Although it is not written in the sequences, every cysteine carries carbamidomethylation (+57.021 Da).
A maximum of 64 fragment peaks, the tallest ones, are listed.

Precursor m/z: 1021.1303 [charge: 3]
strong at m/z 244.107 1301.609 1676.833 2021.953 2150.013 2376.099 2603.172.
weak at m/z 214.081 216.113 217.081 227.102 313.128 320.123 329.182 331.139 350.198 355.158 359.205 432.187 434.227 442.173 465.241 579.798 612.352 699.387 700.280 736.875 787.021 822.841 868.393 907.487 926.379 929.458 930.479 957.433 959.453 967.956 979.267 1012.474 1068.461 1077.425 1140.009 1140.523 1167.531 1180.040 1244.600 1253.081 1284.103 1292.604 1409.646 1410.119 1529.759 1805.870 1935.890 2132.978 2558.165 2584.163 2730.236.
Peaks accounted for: y22 at 2376.099, y24++ at 1301.609, y19 at 2021.953, b2 at 244.107, y20 at 2150.013, y16 at 1676.833, internal EP at 227.102, y20-NH3 at 2132.978, y15 at 1529.759, y24-H2O at 2584.163, y17 at 1805.870, a2 at 216.113, y26++ at 1409.646, b3-H2O at 313.128, b4-H2O at 442.173, internal PEQ at 355.158, b3 at 331.139, y22-NH3++ at 1180.040, internal SE at 217.081, y14++ at 736.875, y23++ at 1253.081, y18++ at 967.956, y6 at 699.387, y10++ at 579.798, y6++ at 350.198, y24-H2O++ at 1292.604, y18-NH3++ at 959.453, y8++ at 465.241, internal VTQ at 329.182, y5 at 612.352, y3 at 359.205, internal PEQSEE at 700.280
Candidate peptides:
1) GWSEPEPEQSEEFGGGTVTQTESPRPSR (very high)
Modified residues: none
Calculated mass: 3060.3697 Da
Bonds covered: 17 of 27
From protein: LIM domain and actin-binding protein 1 (Lima1, F1LR10)
Location: 614-641
Taxon: Rattus norvegicus

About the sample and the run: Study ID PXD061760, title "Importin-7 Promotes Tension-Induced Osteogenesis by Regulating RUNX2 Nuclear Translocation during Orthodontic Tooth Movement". The sample was prepared from Rattus norvegicus. Recorded for this sample: material: bone marrow mesenchymal stem cells (lysate); pull-down: anti-IPO7 antibody; extract: immunoprecipitate. Peptides were generated by digestion with trypsin. Analysis was carried out on Q Exactive. Note that fragments of known charge are reported as if singly charged.